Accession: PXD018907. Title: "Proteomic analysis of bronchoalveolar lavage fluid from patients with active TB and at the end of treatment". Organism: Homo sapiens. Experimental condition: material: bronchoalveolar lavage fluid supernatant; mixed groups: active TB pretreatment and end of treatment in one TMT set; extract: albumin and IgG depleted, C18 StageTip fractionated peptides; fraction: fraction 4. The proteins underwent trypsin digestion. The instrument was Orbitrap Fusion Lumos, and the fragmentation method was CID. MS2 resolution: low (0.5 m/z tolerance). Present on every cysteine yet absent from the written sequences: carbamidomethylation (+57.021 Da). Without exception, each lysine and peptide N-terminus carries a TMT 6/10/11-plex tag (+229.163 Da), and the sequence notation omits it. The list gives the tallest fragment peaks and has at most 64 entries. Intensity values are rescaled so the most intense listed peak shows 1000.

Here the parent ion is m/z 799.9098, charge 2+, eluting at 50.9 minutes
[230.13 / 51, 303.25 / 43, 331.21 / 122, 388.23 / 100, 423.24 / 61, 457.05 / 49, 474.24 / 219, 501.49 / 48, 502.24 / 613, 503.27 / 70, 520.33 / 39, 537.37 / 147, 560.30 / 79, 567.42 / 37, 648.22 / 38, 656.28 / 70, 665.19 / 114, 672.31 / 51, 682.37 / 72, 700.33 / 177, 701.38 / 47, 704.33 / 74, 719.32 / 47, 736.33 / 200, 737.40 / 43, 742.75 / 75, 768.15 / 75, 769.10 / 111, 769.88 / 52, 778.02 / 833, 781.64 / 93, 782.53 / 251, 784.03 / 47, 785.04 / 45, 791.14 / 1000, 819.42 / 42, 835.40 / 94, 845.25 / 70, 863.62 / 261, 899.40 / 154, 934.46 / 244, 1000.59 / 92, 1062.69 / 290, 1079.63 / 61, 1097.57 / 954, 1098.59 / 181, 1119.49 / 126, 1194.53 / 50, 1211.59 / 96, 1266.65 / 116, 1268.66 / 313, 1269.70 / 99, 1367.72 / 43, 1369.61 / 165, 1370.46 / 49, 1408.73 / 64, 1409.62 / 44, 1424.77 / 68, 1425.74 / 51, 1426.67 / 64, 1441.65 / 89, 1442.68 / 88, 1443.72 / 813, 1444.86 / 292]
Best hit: TGNPTYAQGFTGR (near certain)
Elemental formula: C67[13C]4H108N19[15N]O22
Monoisotopic mass: 1597.8052 Da
Cleavages seen: 12 of 12
Measured neutral mass: 1597.805 Da
Residues the ladder does not order: none
Assignments: 303.25: a(1); 331.21: b(1); 388.23: b(2); 474.24: a(3); 502.24: b(3); 503.27: b(3) iso1; 520.33: y(5)-NH3; 537.37: y(5); 648.22: y(6)-NH3; 665.19: y(6); 672.31: a(5); 682.37: b(5)-H2O; 700.33: b(5); 701.38: b(5) iso1; 719.32: y(7)-NH3; 736.33: y(7); 737.40: y(7) iso1; 791.14: p-H2O^2+; 835.40: a(6); 899.40: y(8); 934.46: b(7); 1000.59: y(9); 1079.63: y(10)-H2O; 1097.57: y(10); 1098.59: y(10) iso1; 1119.49: b(9); 1194.53: y(11)-NH3; 1211.59: y(11); 1266.65: b(10); 1268.66: y(12); 1269.70: y(12) iso1; 1367.72: b(11); 1424.77: b(12); 1425.74: b(12) iso1